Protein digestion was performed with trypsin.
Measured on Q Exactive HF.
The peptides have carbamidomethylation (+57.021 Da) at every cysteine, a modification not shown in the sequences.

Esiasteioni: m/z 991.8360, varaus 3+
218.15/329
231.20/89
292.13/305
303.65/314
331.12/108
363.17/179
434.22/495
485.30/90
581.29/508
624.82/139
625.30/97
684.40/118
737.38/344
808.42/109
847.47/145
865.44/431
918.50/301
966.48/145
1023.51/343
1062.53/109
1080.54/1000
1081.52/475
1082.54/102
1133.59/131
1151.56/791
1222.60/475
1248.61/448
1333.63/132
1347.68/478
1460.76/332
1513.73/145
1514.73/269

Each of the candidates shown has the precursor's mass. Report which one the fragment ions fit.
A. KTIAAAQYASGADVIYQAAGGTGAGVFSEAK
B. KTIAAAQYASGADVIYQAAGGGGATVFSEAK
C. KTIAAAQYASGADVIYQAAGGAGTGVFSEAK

Answer: A (KTIAAAQYASGADVIYQAAGGTGAGVFSEAK). Tally of matched b and y ions: 21 for A, 18 for B and 19 for C.

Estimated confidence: near certain, 99%
Assignments: [(218.15, "y2"), (292.13, "internal QY"), (331.12, "internal SGAD"), (363.17, "internal AQY"), (434.22, "y4"), (485.30, "b5"), (581.29, "y5"), (624.82, "b13++"), (684.40, "b7"), (737.38, "y7"), (808.42, "y8"), (847.47, "b8"), (865.44, "y9"), (918.50, "b9"), (966.48, "y10"), (1023.51, "y11"), (1062.53, "y12-H2O"), (1080.54, "y12"), (1133.59, "b12"), (1151.56, "y13"), (1222.60, "y14"), (1248.61, "b13"), (1333.63, "y15-NH3"), (1347.68, "b14"), (1460.76, "b15"), (1513.73, "y16")]